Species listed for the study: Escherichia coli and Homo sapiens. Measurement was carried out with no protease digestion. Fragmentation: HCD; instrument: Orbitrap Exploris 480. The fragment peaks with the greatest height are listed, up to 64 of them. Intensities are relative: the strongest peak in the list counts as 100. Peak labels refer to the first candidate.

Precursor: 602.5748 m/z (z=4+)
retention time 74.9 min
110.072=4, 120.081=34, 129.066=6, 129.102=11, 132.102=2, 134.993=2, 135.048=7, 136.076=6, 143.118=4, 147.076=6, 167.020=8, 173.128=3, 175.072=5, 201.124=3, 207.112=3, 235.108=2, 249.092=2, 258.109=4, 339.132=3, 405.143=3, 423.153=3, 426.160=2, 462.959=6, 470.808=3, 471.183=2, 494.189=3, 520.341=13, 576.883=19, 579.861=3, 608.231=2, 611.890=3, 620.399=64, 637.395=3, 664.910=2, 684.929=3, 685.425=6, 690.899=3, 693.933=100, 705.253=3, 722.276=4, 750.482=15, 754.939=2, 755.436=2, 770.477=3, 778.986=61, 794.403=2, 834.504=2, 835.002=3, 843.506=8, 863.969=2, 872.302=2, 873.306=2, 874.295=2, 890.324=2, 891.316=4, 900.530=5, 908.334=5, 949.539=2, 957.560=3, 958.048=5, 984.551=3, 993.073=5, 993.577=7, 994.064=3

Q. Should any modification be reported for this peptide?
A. Yes: oxidation on M4.

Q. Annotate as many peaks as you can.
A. y1 +L = 132.102; y8 2+ = 470.808; y9 2+ +V = 520.341; y10 2+ +L = 576.883; y11 2+ +S = 620.399; y12 2+ +F = 693.933; y12 3+ = 462.959; y13 2+ +L = 750.482; y14 2+ +G = 778.986; y15 2+ +E = 843.506; y16 2+ +N = 900.530; y17 2+ +N = 957.560; y18 2+ +A = 993.073; b2 +SS = 175.072; b4 +TM[+15.9949] = 423.153; b5 +A = 494.189; b6 +N = 608.231; b7 +N = 722.276; b9 +EG = 908.334; y11-NH3 2+ = 611.890; y12-H2O 2+ = 684.929; y12-NH3 2+ = 685.425; y14-NH3 2+ = 770.477; y15-H2O 2+ = 834.504; y15-NH3 2+ = 835.002; y18-NH3 2+ = 984.551; b3-H2O = 258.109; b4-H2O = 405.143; b7-NH3 = 705.253; b9-H2O = 890.324; b9-NH3 = 891.316; a2 = 147.076; internal SL-CO = 173.128; internal SL = 201.124; internal FS-CO = 207.112; internal FS = 235.108; internal TM[+15.9949] = 249.092; F immonium = 120.081; y18 2+ M+1 = 993.577

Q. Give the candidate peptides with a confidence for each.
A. SSTM[+15.9949]ANNEGLFSLVARKLSRPL [0.99]

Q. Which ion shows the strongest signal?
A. m/z 693.933 is assigned as y12 2+, that is, the last 12 residues (FSLVARKLSRPL), charge 2+.

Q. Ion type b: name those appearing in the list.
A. b2, b4, b5, b6, b7 and b9.

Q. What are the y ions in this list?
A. y1, y8, y9, y10, y11, y12, y13, y14, y15, y16, y17 and y18.